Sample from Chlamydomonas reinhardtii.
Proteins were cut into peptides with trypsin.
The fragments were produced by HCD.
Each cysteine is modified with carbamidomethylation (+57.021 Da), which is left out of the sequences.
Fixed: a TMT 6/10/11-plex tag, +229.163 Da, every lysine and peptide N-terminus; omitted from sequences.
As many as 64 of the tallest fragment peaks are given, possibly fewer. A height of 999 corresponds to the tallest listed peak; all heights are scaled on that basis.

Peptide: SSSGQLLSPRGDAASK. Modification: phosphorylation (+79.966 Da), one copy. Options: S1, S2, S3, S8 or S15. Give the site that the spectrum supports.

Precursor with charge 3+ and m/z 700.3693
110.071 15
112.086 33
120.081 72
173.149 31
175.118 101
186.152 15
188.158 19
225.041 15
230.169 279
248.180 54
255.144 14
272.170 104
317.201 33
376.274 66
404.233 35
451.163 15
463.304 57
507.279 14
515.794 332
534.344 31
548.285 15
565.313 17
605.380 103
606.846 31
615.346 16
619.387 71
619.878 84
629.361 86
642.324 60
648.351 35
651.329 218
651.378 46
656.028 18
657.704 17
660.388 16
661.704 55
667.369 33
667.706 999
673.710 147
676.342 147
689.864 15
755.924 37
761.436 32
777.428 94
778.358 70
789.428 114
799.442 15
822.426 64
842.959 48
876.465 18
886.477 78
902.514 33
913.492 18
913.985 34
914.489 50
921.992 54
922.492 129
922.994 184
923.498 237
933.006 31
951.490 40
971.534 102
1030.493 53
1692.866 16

Placement on S8 fits b5+ at 676.342, b6+ at 789.428 and b7+ at 902.514; placement on S3 does not. S8 fits b2+ at 404.233, b5+ at 676.342 and b6+ at 789.428; the alternative, S2, fails to. A modification at S8 accounts for b2+ at 404.233, b5+ at 676.342 and b6+ at 789.428, whereas one at S1 does not. The position is S8, as in SSSGQLLS(+79.97)PRGDAASK.

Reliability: confident
Marked peaks: y1+ (376.274), y2+ (463.304), y3+ (534.344), y4+ (605.380), y6+ (777.428), y8++ (515.794), b1+ (317.201), b2+ (404.233), b4+ (548.285), b5+ (676.342), b6+ (789.428), b7+ (902.514), y8-NH3++ (507.279), y10-H3PO4++ (606.846), y13-H3PO4++ (755.924), y14-H3PO4++ (799.442), y15-H3PO4++ (842.959), b8-H3PO4+ (971.534), a5+ (648.351), a6+ (761.436), parent-H3PO4+++ (667.706), R-NH3 immonium (112.086), cleaved tag (230.169)